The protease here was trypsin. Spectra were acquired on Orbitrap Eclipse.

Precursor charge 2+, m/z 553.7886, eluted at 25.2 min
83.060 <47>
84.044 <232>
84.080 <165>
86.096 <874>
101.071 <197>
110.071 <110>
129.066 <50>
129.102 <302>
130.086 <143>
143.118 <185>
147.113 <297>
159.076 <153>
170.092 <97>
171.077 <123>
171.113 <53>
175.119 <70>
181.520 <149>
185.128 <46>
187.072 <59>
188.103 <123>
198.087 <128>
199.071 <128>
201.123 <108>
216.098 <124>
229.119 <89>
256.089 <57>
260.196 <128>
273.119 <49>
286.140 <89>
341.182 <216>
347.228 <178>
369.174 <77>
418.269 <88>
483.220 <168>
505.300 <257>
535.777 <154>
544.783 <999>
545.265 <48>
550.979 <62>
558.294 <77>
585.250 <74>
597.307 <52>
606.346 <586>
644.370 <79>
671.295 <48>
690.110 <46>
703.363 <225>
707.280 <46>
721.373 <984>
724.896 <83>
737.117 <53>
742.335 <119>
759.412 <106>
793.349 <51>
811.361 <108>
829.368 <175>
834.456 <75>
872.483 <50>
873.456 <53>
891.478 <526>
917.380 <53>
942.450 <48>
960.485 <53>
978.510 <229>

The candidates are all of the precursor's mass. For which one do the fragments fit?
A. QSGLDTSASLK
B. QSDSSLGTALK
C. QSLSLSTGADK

Chosen: A (QSGLDTSASLK). b and y ions matched to peaks: 12 for A, 5 for B and 4 for C.

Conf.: very strong
Peak annotations: 147.113 y1, 260.196 y2, 347.228 y3, 418.269 y4, 505.300 y5, 606.346 y6, 721.373 y7, 834.456 y8, 891.478 y9, 978.510 y10, 216.098 b2, 273.119 b3, 129.102 y1-18, 130.086 y1-17, 703.363 y7-18, 198.087 b2-18, 199.071 b2-17, 256.089 b3-17, 369.174 b4-17, 483.220 b5-18, 585.250 b6-17, 671.295 b7-18, 742.335 b8-18, 829.368 b9-18, 942.450 b10-18, 101.071 a1, 188.103 a2, 544.783 p-18^2, 143.118 GL-28 internal, 159.076 SA internal, 171.113 GL internal, 201.123 SL internal, 229.119 LD internal, 286.140 GLD internal, 84.044 imm. Q-17, 84.080 imm. K-17, 86.096 imm. L/I